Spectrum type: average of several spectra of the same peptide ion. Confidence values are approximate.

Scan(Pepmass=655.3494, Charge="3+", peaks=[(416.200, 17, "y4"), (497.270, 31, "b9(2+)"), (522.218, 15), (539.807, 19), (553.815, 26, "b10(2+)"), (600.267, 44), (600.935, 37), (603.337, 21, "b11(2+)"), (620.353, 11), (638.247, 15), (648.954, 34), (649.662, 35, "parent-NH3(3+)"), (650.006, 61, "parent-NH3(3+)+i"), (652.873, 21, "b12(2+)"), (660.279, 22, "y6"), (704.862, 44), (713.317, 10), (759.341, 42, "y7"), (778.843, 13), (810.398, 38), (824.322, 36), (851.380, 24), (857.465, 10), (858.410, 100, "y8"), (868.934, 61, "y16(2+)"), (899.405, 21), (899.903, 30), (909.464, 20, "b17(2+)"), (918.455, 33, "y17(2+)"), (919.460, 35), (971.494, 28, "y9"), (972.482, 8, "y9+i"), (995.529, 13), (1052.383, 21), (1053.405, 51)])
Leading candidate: KVDIDIATHIVVEDDGPK
Confidence: highly likely
Calculated mass: 1963.0262 Da; Matched intensity: 50%; Cleavages seen: 8 of 17; Order not fixed by the main ion series: D3-H9, E13-D14, D15-P17

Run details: Species of origin: Zea mays. Fragmentation = CID.